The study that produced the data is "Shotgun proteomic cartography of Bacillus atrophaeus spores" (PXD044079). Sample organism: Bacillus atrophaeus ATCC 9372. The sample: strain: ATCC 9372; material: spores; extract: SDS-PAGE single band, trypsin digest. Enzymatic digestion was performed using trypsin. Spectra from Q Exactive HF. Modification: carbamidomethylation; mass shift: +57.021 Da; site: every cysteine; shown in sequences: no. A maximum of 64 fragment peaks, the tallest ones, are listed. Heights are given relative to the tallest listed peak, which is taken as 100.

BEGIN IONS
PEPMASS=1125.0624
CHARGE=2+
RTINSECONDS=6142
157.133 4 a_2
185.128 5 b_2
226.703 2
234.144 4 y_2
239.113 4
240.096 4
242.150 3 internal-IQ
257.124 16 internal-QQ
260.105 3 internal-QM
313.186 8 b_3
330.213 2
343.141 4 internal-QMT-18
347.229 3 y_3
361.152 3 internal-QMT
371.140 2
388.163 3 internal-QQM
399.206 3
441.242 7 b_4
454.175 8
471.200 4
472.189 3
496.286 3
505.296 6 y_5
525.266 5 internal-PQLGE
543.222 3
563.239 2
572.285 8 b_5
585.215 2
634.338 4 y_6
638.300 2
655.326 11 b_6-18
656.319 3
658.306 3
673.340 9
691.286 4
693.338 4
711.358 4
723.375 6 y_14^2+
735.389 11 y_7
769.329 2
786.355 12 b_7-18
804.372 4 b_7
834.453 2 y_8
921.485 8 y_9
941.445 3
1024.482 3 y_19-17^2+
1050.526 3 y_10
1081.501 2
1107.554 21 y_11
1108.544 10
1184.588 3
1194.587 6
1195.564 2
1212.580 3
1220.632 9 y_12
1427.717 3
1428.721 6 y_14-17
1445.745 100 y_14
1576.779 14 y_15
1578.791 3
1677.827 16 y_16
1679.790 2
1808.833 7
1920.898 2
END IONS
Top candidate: AIQQMTMPQLGESVTEGTISK
Conf.: high, 99%
Chemical formula: C94H161N25O34S2; Calculated mass: 2248.1079 Da; Share of listed intensity explained: 72%; Bond coverage: 16 of 20